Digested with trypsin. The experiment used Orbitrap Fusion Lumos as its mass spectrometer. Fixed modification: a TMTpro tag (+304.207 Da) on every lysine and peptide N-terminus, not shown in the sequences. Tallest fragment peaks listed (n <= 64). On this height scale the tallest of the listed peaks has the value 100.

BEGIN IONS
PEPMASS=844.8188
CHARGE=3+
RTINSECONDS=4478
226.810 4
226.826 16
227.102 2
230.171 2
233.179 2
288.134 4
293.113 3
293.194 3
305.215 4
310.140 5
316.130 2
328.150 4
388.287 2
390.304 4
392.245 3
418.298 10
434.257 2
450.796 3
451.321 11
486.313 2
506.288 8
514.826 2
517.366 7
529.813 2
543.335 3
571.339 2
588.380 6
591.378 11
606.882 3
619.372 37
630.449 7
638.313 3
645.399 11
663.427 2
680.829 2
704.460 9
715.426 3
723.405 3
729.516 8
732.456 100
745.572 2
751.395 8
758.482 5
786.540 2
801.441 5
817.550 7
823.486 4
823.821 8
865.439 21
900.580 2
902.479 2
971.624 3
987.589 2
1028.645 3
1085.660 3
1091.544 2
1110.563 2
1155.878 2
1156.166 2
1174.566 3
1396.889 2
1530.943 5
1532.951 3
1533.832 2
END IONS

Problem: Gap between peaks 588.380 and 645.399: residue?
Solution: The gap is 57.019, which matches glycine (G), residue mass 57.021.

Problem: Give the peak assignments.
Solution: cleaved tag 305.215, a1 390.304, b1 418.298, y1 451.321, b2 517.366, y7^2+ 529.813, y2 588.380, b3 630.449, y3 645.399, b4 729.516, y4 758.482, b5 786.540, precursor-CH4SO^3+ 823.486, precursor-CH4SO^3+ M+1 823.821, y15-NH3^2+ 865.439, b7 900.580, y16^2+ 902.479, b8 971.624, y6 987.589, b9 1028.645, b10 1085.660

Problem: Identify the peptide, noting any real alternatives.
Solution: IVIVGGGAGGLEM[+15.9949]ATQLGHK
Conf.: firm, 99%
Alternative assignments: n/a

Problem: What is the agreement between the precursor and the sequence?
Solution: Theory gives m/z 844.8203; the error is then -1.8 ppm.